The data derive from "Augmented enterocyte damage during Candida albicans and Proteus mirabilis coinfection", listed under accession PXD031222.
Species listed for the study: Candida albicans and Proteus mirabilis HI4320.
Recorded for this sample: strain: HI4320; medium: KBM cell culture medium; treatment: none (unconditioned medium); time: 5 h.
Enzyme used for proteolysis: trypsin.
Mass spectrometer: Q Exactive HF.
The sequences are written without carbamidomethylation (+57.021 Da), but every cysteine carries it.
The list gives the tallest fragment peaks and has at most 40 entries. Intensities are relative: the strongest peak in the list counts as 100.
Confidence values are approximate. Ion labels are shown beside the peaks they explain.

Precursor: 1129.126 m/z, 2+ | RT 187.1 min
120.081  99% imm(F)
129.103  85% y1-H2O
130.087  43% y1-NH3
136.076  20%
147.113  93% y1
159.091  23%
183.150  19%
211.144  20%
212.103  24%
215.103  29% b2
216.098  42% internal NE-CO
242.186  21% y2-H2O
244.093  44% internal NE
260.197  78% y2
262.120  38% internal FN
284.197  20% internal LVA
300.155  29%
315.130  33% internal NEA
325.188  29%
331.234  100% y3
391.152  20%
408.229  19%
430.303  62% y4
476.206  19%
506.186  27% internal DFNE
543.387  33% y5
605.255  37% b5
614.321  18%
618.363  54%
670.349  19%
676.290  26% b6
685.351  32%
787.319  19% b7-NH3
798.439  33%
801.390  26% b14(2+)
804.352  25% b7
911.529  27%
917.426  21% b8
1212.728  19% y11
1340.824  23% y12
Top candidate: VDFNEAQLKENLEALLVALK
Confidence: 99%
Elemental formula: C102H169N25O32
Calculated mass: 2256.2365 Da
Intensity explained: 72%
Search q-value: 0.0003
Protein: Large ribosomal subunit protein uL1 (rplA, B4EYV2)
Location: 178-197
Organism: Proteus mirabilis
Measured neutral mass: 2256.237 Da